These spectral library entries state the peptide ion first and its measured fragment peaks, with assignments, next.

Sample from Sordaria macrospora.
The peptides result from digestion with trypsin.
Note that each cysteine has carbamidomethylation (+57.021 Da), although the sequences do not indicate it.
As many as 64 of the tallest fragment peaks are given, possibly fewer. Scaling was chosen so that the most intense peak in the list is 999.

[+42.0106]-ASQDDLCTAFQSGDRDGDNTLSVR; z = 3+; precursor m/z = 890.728
* '183.074': 24 (b2-18)
* '198.087': 30 (SQ-18 internal)
* '200.103': 41
* '201.087': 25 (b2)
* '216.097': 151 (SQ internal)
* '244.092': 18 (QD internal)
* '311.134': 59 (b3-18)
* '314.099': 34
* '329.145': 21 (b3)
* '331.124': 89 (SQD internal)
* '359.119': 30 (QDD internal)
* '411.115': 17
* '428.142': 20
* '429.124': 46
* '446.151': 183 (SQDD internal)
* '455.182': 12
* '541.187': 55 (b5-18)
* '542.199': 26
* '559.198': 91 (b5)
* '672.283': 42 (b6)
* '689.394': 135 (y6)
* '696.830': 10
* '760.859': 19
* '818.366': 42
* '834.394': 82
* '861.443': 86 (y8)
* '869.911': 38
* '879.383': 30
* '945.442': 16
* '945.934': 38
* '948.437': 19
* '992.428': 10
* '1105.488': 21 (y20-17^2)
* '1105.976': 21
* '1114.037': 41
* '1114.507': 262
* '1114.986': 55
* '1132.547': 102
* '1163.014': 57 (y21-17^2)
* '1163.499': 35
* '1171.547': 81
* '1172.018': 423
* '1172.494': 104
* '1236.038': 25
* '1279.554': 12
* '1304.618': 54 (y12)
* '1310.492': 15
* '1391.653': 136 (y13)
* '1502.682': 72 (y14-17)
* '1519.707': 103 (y14)
* '1666.776': 254 (y15)
* '1737.810': 213 (y16)
* '1821.843': 30 (y17-17)
* '1838.857': 535 (y17)
* '1980.873': 101 (y18-18)
* '1998.888': 999 (y18)
* '2093.939': 37
* '2111.969': 453 (y19)
* '2453.052': 81 (y22-17)
Match confidence: confident

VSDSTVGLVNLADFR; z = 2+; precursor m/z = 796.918
* '120.080': 16 (immonium F)
* '129.102': 18
* '159.113': 30 (a2)
* '169.097': 14 (b2-18)
* '171.076': 12
* '173.129': 13
* '175.119': 45 (y1)
* '183.113': 17
* '187.108': 46 (b2)
* '199.144': 16
* '203.067': 34 (SD internal)
* '252.134': 17
* '268.093': 17
* '270.145': 43
* '270.181': 18 (VGL internal)
* '272.088': 15 (SDS-18 internal)
* '284.124': 37 (b3-18)
* '286.103': 33
* '290.098': 30 (SDS internal)
* '302.135': 56 (b3)
* '322.187': 301 (y2)
* '355.124': 72
* '371.158': 17 (b4-18)
* '373.134': 59
* '385.172': 22
* '389.169': 17 (b4)
* '391.149': 16
* '427.184': 19
* '437.216': 36 (y3)
* '444.210': 17
* '454.193': 99
* '472.203': 126 (b5-18)
* '490.211': 37 (b5)
* '508.250': 50 (y4)
* '526.250': 20
* '529.223': 17
* '553.259': 32
* '571.274': 20 (b6-18)
* '621.337': 37 (y5)
* '628.290': 10 (b7-18)
* '642.311': 11
* '718.352': 19 (y6-17)
* '735.380': 211 (y6)
* '741.371': 17 (b8-18)
* '759.382': 13 (b8)
* '834.446': 292 (y7)
* '947.526': 140 (y8)
* '987.537': 29
* '1004.552': 999 (y9)
* '1103.621': 317 (y10)
* '1204.668': 135 (y11)
* '1255.678': 11
* '1291.699': 63 (y12)
* '1406.725': 22 (y13)
* '1493.760': 30 (y14)
Match confidence: confident